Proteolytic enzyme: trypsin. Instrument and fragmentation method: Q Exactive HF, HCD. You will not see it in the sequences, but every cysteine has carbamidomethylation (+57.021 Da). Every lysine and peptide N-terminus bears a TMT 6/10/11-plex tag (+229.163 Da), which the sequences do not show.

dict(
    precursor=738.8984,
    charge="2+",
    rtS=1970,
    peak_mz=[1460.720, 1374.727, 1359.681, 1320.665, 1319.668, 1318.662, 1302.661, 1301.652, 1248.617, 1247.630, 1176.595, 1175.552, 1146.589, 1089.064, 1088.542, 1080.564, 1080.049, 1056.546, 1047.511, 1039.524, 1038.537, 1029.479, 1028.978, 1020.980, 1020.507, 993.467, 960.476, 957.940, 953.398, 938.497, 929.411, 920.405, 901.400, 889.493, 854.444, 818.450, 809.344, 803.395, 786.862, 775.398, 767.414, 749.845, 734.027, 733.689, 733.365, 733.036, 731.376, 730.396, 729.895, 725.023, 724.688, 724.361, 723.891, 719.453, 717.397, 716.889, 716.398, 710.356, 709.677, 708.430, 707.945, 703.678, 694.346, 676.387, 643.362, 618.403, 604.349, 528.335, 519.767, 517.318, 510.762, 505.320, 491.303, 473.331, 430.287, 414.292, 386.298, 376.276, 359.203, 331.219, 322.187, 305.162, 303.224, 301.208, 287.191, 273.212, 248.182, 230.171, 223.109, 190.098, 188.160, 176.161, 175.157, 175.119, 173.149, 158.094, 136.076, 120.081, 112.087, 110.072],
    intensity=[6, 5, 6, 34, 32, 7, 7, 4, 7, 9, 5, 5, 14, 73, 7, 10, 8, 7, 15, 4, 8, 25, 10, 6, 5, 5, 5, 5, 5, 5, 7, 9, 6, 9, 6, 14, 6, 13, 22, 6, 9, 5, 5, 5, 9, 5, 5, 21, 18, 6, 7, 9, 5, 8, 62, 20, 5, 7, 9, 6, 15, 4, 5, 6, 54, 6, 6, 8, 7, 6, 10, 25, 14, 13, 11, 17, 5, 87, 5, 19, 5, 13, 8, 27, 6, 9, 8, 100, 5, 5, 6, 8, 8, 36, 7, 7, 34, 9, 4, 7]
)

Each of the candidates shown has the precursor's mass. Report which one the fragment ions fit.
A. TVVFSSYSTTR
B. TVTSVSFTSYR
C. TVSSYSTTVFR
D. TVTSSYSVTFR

C

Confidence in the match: 99%
Identified fragments:
- 175.119: y1
- 322.187: y2
- 960.476: y8
- 1047.511: y9
- 1146.589: y10
- 331.219: b1
- 430.287: b2
- 517.318: b3
- 604.349: b4
- 767.414: b5
- 854.444: b6
- 1056.546: b8
- 1302.661: b10
- 158.094: y1-17
- 305.162: y2-17
- 1038.537: b8-18
- 303.224: a1
- 729.895: p-18^2+
- 730.396: p-17^2+
- 112.087: imm R-17
- 120.081: imm F
- 136.076: imm Y
- 230.171: intact tag